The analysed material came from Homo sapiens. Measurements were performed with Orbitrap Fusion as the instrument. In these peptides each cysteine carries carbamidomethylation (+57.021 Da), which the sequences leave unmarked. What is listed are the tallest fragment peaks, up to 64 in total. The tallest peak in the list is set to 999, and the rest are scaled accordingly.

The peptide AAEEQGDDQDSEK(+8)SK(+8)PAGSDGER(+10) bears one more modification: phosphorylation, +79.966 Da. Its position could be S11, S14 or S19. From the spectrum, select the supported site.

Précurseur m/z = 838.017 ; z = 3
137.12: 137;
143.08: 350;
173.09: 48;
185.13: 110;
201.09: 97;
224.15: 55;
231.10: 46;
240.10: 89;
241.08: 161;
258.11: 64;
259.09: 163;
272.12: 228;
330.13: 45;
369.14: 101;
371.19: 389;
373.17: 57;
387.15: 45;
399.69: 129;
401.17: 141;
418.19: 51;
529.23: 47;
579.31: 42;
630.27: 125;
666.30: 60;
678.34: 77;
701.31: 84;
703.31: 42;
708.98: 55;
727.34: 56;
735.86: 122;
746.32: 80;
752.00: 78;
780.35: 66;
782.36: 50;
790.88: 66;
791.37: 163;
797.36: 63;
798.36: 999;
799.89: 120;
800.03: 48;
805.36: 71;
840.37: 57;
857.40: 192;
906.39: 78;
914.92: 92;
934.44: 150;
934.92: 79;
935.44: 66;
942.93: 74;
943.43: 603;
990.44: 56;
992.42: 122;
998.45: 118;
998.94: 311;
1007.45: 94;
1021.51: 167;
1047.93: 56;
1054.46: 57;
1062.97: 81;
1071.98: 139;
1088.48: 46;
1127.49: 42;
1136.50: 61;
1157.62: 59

The evidence from y_11²⁺ at 579.31, y_10 at 1021.51 and y_11 at 1157.62 fits S11 and not S14. The ions y_8²⁺ at 399.69, y_8 at 798.36 and y_10 at 1021.51 fit S11 and not S19. Assigned site S11: AAEEQGDDQDS(ph)EK(+8)SK(+8)PAGSDGER(+10).

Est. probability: 99%
Peaks accounted for:
798.36 y_8
943.43 y_18-H3PO4²⁺
371.19 y_3
143.08 b_2
272.12 b_3
1021.51 y_10
259.09 internal EE
241.08 internal EE-H2O
401.17 b_4
1071.98 y_20-H3PO4²⁺
399.69 y_8²⁺
630.27 y_6
992.42 y_18²⁺
735.86 y_14-H3PO4²⁺
799.89 y_15-H3PO4²⁺
185.13 y_1
369.14 internal EEQ-H2O
201.09 internal AE
1007.45 y_19-H3PO4²⁺
914.92 y_17-H3PO4²⁺
240.10 internal EQ-H2O
701.31 y_7
678.34 y_13-H3PO4²⁺
805.36 prec-H3PO4³⁺
780.35 y_8-H2O
258.11 internal EQ
1136.50 y_21-H3PO4²⁺
1157.62 y_11
373.17 a_4
840.37 y_15-NH3²⁺
727.34 y_13²⁺
1047.93 y_19-NH3²⁺
224.15 internal K(+8)S
173.09 internal AE-CO
529.23 b_5
231.10 internal EE-CO
387.15 internal EEQ
330.13 internal AEE
579.31 y_11²⁺